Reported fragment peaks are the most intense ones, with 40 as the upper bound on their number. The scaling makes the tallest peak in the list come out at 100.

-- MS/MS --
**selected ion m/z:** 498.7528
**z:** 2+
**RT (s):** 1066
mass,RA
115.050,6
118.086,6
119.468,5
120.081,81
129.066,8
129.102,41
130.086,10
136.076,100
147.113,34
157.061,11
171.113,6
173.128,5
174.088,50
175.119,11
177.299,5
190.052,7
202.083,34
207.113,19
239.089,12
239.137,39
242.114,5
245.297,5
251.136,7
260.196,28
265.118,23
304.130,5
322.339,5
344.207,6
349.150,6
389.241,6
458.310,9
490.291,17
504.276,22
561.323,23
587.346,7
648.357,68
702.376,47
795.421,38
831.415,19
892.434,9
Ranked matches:
* NSFSATELK (confidence 99%)
Theoretical neutral mass: 995.4924 Da; Precursor error: -1.3 ppm; Intensity explained: 52%; Cleavages seen: 7 of 8; Source protein: Membrane protein (CD630_36600, Q181R2); Protein positions: 149-157; Organism: Clostridioides difficile; Neutral mass: 995.491 Da; Residues the ladder does not order: N1-S2
Peaks accounted for:
m/z 147.113: y_1
m/z 260.196: y_2
m/z 389.241: y_3
m/z 490.291: y_4
m/z 561.323: y_5
m/z 648.357: y_6
m/z 795.421: y_7
m/z 202.083: b_2
m/z 349.150: b_3
m/z 129.102: y_1-H2O
m/z 130.086: y_1-NH3
m/z 174.088: a_2
m/z 120.081: imm F

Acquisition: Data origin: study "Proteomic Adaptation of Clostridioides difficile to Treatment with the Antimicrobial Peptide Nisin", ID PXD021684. The origin of the sample is Clostridioides difficile 630. Experimental condition: strain: 630Δerm; genotype: wild type; material: cells; medium: brain heart infusion; treatment: none (control, before nisin); time: 0 min; extract: membrane fraction; method: Q Exactive, top10 DDA. Proteolysis was carried out with trypsin. Note that fragmentation was by HCD.